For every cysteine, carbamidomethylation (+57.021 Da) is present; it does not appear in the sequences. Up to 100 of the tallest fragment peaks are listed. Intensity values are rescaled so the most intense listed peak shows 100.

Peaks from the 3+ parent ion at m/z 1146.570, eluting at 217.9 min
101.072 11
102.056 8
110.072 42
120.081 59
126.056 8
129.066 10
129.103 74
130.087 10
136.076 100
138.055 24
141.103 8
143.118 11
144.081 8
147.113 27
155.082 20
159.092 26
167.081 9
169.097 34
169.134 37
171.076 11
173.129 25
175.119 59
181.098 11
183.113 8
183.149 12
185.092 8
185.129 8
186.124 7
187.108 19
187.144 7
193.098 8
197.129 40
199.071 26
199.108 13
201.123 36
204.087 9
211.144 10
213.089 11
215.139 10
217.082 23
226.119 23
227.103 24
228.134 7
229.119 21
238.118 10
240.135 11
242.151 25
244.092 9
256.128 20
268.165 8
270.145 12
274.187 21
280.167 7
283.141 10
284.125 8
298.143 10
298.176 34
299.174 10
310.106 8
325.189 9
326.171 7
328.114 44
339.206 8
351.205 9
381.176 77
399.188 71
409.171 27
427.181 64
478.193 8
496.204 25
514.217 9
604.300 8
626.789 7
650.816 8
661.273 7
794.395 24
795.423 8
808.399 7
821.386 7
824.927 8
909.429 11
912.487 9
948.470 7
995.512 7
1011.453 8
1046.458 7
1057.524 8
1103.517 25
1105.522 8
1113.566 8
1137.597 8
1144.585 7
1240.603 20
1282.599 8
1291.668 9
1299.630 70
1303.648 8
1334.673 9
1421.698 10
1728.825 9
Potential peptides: {"QDTVSEPVTPASLAALQSDVQPVGHDYVEEVR via the M+1 peak": "85%", "other": "15%"}
Modified residues: none; Chemical formula: C148H234N40O54; Backbone bonds with an ion: 10 of 31; From protein: Zinc finger RNA-binding protein (ZFR, Q96KR1); Location: 542-573; Taxon: Homo sapiens; Neutral mass: 3436.688 Da (M+1 peak)
Annotated peaks: 101.072 -> a1, 102.056 -> imm. E, 110.072 -> imm. H, 136.076 -> imm. Y, 175.119 -> y1, 238.118 -> internal PAS-H2O, 244.092 -> b2, 256.128 -> internal PAS, 270.145 -> internal TPA, 274.187 -> y2, 280.167 -> internal PVT-H2O, 298.176 -> internal PVT, 325.189 -> internal VQP, 326.171 -> internal EPV, 328.114 -> b3-NH3, 427.181 -> b4-NH3, 514.217 -> b5-NH3, 794.395 -> y6, 821.386 -> y14++, 909.429 -> y7, 1103.517 -> y9, 1240.603 -> y23++, 1282.599 -> y11-NH3, 1299.630 -> y11, 1728.825 -> y15

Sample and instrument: The origin of the sample is Homo sapiens. Experimental condition: material: primary fibroblasts; treatment: untreated control; extract: nuclear protein fraction; method: LC-MS/MS Q Exactive, data-dependent, label-free. The protein sample was treated with trypsin for digestion. Fragment ions were generated by HCD.